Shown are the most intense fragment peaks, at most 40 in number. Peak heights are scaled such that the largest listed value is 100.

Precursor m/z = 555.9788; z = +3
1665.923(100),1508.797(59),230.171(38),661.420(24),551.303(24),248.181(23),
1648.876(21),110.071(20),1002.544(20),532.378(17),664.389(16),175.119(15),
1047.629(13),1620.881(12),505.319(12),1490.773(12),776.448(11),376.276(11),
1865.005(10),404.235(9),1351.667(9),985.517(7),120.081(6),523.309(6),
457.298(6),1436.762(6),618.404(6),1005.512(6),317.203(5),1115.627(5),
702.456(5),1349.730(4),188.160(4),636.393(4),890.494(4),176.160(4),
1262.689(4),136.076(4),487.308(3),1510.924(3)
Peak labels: imm(F) (120.081) | y1 (175.119) | whole tag (230.171) | b1 (317.203) | b2 (404.235) | a3 (523.309) | y2 (532.378) | b3 (551.303) | a4 (636.393) | y3 (661.420) | b4 (664.389) | y4 (776.448) | y6-NH3 (985.517) | y6 (1002.544) | b7 (1005.512) | y7 (1115.627) | y8 (1262.689) | y9 (1349.730) | prec (1665.923)
ID: [TMT6plex]-SSFLPEDEK[TMT6plex]R
Confidence in the match: 99%
Monoisotopic mass: 1664.9139 Da
Precursor error: +0.4 ppm
From protein: Adenosine deaminase (ADA, P00813)
Residues: 332-341
Protein's organism: Homo sapiens
Neutral mass: 1664.915 Da

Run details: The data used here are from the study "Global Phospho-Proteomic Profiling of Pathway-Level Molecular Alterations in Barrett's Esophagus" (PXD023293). The sample was sourced from Homo sapiens. Recorded for this sample: material: esophageal biopsy; multiplexed: Barrett's esophagus, paired adjacent normal and non-Barrett's control biopsies. Digestion of the proteins employed trypsin. Spectra from Q Exactive HF-X. Multiply charged fragments may be listed at their singly charged m/z, since the data were charge-deconvoluted.